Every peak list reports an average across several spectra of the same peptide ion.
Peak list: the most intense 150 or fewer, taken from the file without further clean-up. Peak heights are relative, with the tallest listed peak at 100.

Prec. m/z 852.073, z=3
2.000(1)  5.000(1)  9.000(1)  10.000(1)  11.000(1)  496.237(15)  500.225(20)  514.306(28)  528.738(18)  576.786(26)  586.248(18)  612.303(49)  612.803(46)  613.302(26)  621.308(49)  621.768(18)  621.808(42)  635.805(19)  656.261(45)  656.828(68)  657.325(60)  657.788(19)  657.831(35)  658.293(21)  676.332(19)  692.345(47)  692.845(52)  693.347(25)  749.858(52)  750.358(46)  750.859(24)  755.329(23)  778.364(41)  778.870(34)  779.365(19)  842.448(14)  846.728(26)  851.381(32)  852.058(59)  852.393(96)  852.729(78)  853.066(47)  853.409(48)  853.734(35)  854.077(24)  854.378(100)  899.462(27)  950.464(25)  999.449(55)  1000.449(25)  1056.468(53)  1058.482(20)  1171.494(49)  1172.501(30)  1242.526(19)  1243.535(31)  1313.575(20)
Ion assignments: 496.237 y4 | 656.261 y5 +C[+57.0215] | 755.329 y6 +V | 999.449 y8 +PF | 500.225 y8^2 | 1056.468 y9 +G | 528.738 y9^2 | 1171.494 y10 +D | 586.248 y10^2 | 1242.526 y11 +A | 621.768 y11^2 | 1313.575 y12 +A | 514.306 b4 | 842.448 b8 | 899.462 b9 +G | 621.308 b13^2 | 656.828 b14^2 +A | 692.345 b15^2 +A | 749.858 b16^2 +D | 778.364 b17^2 +G | 576.786 b12-18^2 | 612.303 b13-18^2 | 852.058 precursor^3 | 612.803 b13-18^2 13C | 613.302 b13-18^2 13C2 | 621.808 b13^2 13C | 657.325 b14^2 13C | 657.831 b14^2 13C2 | 692.845 b15^2 13C | 693.347 b15^2 13C2 | 750.358 b16^2 13C | 750.859 b16^2 13C2 | 778.870 b17^2 13C | 779.365 b17^2 13C2 | 852.393 precursor^3 13C | 852.729 precursor^3 13C2 | 853.066 precursor^3 13C3 | 1000.449 y8 13C | 1172.501 y10 13C
Best hit: IRPFPSGSGPSSAAADGPFVC[+57.0215]SFDK [90%]
Modifications: carbamidomethylation on C21 | Theoretical neutral mass: 2553.1958 Da | Matched intensity: 78% | Backbone bonds with an ion: 11 of 24 | Order not fixed by the main ion series: I1-F4, P5-S8, P10-A13, P18-F19, S22-K25

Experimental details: Species: Zea mays. MS/MS fragmentation: CID.